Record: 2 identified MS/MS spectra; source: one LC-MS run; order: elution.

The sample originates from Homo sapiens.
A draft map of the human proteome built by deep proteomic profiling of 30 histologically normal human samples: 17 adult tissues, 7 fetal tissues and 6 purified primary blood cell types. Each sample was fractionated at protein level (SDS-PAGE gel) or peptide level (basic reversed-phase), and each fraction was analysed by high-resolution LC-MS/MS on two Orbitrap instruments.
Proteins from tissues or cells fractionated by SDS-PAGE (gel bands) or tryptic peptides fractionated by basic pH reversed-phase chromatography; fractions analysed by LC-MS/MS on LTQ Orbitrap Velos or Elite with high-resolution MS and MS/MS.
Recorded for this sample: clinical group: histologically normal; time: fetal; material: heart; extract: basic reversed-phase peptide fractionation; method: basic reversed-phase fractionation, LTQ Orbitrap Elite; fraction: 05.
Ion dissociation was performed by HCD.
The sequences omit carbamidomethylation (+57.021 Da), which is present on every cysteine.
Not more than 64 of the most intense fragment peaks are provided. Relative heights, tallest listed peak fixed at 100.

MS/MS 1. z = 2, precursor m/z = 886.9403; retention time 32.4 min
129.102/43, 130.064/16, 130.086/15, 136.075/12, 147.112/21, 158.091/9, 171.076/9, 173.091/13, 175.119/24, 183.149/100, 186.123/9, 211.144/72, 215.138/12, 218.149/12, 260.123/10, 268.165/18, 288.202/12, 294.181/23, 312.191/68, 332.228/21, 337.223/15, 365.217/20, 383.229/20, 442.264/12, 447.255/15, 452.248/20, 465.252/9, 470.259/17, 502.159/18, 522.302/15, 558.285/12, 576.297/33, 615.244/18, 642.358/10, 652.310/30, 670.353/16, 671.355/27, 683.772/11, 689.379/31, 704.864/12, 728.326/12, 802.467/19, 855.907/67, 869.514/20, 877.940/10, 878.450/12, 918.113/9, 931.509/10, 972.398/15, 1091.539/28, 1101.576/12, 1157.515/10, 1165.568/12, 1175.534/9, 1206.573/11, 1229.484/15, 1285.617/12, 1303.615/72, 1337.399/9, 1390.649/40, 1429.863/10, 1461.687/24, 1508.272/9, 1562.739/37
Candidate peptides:
  PLTASPDCEIIEDGKK (very high, 99%)
Taxon: Homo sapiens
Neutral mass: 1771.866 Da
Residues the ladder does not order: P1-L2, G14-K15
Ion assignments:
m/z 147.112: y1
m/z 332.228: y3
m/z 447.255: y4
m/z 576.297: y5
m/z 689.379: y6
m/z 802.467: y7
m/z 931.509: y8
m/z 1091.539: y9
m/z 1206.573: y10
m/z 1303.615: y11
m/z 652.310: y11^2
m/z 1390.649: y12
m/z 1461.687: y13
m/z 1562.739: y14
m/z 211.144: b2
m/z 312.191: b3
m/z 383.229: b4
m/z 470.259: b5
m/z 129.102: y1-18
m/z 130.086: y1-17
m/z 558.285: y5-18
m/z 1285.617: y11-18
m/z 294.181: b3-18
m/z 365.217: b4-18
m/z 452.248: b5-18
m/z 183.149: a2
m/z 442.264: a5
m/z 877.940: precursor-18^2
m/z 173.091: int. TA
m/z 186.123: int. GK
m/z 215.138: int. LT
m/z 260.123: int. TAS
m/z 502.159: int. PDCE
m/z 615.244: int. PDCEI
m/z 728.326: int. PDCEII
m/z 878.450: precursor-18^2 isotope

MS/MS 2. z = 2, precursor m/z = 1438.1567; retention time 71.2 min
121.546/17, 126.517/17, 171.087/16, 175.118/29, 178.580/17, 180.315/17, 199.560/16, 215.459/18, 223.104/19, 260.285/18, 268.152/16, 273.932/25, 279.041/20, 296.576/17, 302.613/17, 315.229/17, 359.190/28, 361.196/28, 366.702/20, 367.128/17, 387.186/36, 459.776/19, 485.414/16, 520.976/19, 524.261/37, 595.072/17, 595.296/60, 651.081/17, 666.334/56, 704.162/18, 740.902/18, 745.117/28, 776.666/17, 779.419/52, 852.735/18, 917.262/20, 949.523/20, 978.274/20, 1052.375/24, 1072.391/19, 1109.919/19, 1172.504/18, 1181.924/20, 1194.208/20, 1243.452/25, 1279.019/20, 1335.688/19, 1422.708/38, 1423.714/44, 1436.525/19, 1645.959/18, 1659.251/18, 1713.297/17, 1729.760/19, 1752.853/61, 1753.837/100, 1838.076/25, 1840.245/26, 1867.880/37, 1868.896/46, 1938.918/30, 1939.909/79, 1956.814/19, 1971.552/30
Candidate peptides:
  SLGEVACGYADGCLSQEEAVLAAYWR (very high, 99%)
Taxon: Homo sapiens
Neutral mass: 2874.299 Da
Residues the ladder does not order: S1-E4, V5-Y9, G12-L14, Q16-E18, A19-V20
Ion assignments:
m/z 175.118: y1
m/z 361.196: y2
m/z 524.261: y3
m/z 595.296: y4
m/z 666.334: y5
m/z 779.419: y6
m/z 949.523: y8
m/z 1335.688: y11
m/z 1422.708: y12
m/z 1752.853: y15
m/z 1867.880: y16
m/z 1938.918: y17
m/z 387.186: b4
m/z 359.190: a4
m/z 1423.714: y12 isotope
m/z 1868.896: y16 isotope